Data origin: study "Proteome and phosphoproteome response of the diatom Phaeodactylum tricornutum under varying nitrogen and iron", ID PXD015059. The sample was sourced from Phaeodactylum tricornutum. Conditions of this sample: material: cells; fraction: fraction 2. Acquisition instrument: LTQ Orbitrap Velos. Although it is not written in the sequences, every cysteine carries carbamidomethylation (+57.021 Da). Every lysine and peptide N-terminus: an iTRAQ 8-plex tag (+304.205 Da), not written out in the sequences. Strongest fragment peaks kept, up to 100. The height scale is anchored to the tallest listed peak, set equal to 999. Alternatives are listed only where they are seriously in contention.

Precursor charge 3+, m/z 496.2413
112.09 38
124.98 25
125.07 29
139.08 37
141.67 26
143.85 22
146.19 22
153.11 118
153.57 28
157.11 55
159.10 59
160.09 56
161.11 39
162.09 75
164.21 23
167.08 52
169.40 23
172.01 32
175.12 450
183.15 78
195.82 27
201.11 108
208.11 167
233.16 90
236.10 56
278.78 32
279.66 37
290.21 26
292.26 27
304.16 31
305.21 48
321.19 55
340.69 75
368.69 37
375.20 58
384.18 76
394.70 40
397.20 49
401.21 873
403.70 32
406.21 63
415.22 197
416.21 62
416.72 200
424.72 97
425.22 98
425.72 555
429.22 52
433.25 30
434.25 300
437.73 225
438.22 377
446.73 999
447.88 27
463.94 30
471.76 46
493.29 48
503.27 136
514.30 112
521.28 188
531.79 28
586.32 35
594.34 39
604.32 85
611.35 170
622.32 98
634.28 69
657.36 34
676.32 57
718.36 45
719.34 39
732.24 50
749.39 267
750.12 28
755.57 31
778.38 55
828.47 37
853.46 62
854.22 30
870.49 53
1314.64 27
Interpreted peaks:
| m/z | ion |
|---|---|
| 112.09 | imm R-NH3 |
| 157.11 | y1-H2O |
| 175.12 | y1 |
| 201.11 | y3²⁺ |
| 304.16 | y2 |
| 305.21 | whole tag |
| 340.69 | y6-H3PO4²⁺ |
| 384.18 | y3-NH3 |
| 401.21 | y3 |
| 434.25 | b1 |
| 493.29 | a2 |
| 503.27 | b2-H2O |
| 514.30 | y4 |
| 521.28 | b2 |
| 594.34 | a3 |
| 604.32 | b3-H2O |
| 611.35 | y5 |
| 622.32 | b3 |
| 778.38 | b5-H3PO4 |
ID: ESTSS(ph)PIPER, 95%
PTMs: phosphorylation on S5 | Mass error: +0.1 ppm | Intensity explained: 35% | Backbone bonds with an ion: 8 of 9 | Precursor neutral mass: 1485.702 Da | Order not shown by the fragments: S4-S5